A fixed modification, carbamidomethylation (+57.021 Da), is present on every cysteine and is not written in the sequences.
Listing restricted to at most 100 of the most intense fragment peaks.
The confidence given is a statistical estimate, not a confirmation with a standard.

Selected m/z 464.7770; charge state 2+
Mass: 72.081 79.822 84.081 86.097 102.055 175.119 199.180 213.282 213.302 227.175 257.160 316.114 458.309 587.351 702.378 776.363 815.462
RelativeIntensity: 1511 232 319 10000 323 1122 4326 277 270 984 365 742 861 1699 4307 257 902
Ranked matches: {"ILDEAIVR": "very strong, 99%"}
Mods: none | Formula: C41H73N11O13 | Calculated mass: 927.5389 Da | Precursor mass error: +0.6 ppm | Share of listed intensity explained: 95% | Bonds covered: 5 of 7 | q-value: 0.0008 | Protein: Inorganic diphosphatase (NMQ05_02830, A0ACD4B822) | Protein positions: 150-157 | Observed mass: 927.539 Da
Fragment ions: imm V (72.081) | imm L/I (86.097) | imm E (102.055) | y1 (175.119) | a2 (199.180) | b2 (227.175) | y2-NH3 (257.160) | int. DEA (316.114) | y4 (458.309) | y5 (587.351) | y6 (702.378) | y7 (815.462)

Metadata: Species of origin: Microbacterium sp. Proteins were digested with trypsin. Instrument for these spectra: Q Exactive HF.